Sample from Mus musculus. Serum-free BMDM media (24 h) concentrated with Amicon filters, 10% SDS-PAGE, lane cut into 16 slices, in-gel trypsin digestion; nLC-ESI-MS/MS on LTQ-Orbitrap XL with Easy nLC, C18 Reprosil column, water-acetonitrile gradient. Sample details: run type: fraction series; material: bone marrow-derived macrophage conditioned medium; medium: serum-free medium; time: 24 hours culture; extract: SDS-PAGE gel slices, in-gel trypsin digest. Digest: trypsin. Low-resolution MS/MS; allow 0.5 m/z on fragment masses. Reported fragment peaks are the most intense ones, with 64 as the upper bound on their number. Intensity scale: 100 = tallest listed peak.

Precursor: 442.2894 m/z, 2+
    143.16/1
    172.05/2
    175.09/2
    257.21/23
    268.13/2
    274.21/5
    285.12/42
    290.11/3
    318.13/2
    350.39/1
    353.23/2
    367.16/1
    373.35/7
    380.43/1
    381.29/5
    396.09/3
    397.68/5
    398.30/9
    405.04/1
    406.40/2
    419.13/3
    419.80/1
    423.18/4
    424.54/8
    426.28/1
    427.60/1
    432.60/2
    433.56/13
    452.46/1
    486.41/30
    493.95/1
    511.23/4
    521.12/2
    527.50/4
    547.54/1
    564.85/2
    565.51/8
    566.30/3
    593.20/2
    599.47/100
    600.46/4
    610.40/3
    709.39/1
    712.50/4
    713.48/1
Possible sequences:
  [Carbamidomethyl]-NLILVVR 0.80
  none of these 0.20
Precursor neutral mass: 882.564 Da
What each peak is: 172.05: b1, 175.09: y1, 257.21: a2 or y2-NH3, 268.13: b2-NH3, 274.21: y2, 285.12: b2, 373.35: y3, 381.29: b3-NH3, 398.30: b3, 433.56: p-H2O^2+, 486.41: y4, 511.23: b4, 599.47: y5, 600.46: y5 M+1, 610.40: b5, 712.50: y6, 713.48: y6 M+1